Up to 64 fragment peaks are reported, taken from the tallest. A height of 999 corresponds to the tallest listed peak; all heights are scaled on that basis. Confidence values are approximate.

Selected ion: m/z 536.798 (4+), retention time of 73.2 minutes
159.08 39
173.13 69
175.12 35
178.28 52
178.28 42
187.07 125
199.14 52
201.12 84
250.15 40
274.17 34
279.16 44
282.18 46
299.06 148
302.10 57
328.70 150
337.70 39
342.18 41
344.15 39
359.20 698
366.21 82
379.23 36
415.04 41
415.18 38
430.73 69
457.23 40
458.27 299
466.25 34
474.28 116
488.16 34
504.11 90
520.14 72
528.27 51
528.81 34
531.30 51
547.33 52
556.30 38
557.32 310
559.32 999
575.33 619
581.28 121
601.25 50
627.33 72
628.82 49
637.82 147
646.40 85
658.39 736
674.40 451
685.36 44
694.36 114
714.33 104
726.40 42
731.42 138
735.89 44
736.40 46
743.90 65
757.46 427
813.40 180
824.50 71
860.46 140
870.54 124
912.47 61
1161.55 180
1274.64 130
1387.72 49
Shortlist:
* RLGFTVGEADDLLVVTVPSR (99%)
Modifications: none
Calculated mass: 2143.1637 Da
Intensity explained: 84%
Bonds covered: 14 of 19
Species: Bacillus subtilis
Precursor neutral mass: 2143.163 Da
Order not shown by the fragments: R1-F4, P18-S19
Peak assignments: internal-GE-CO (159.08), internal-TV-CO (173.13), y1 (175.12), internal-GE (187.07), internal-VV (199.14), internal-TV (201.12), b5-H2O++ (279.16), internal-ADD (302.10), b6-H2O++ (328.70), b6++ (337.70), y3-NH3 (342.18), internal-DDL (344.15), y3 (359.20), b7++ (366.21), y7++ (379.23), internal-ADDL (415.18), b8++ (430.73), internal-DDLL (457.23), y4 (458.27), b9++ (466.25), b4 (474.28), a5 (547.33), b5-H2O (557.32), y5 (559.32), b5 (575.33), b11++ (581.28), b12-H2O++ (628.82), b12++ (637.82), a6 (646.40), y6 (658.39), b6 (674.40), b13-H2O++ (685.36), b13++ (694.36), b7 (731.42), y14++ (735.89), y14++ isotope (736.40), b14++ (743.90), y7 (757.46), b8 (860.46), y8 (870.54), b11 (1161.55), b12 (1274.64), b13 (1387.72)

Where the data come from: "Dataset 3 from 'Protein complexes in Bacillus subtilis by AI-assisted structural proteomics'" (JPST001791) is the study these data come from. Sample: Bacillus subtilis subsp. subtilis str. 168. Sample conditions: strain: 168; material: cells, soluble proteome; treatment: in-cell crosslinking with DSSO; extract: crosslinked peptides enriched by cation exchange and size exclusion chromatography. The proteins had been digested by trypsin. Mass spectrometer used: Orbitrap Fusion Lumos.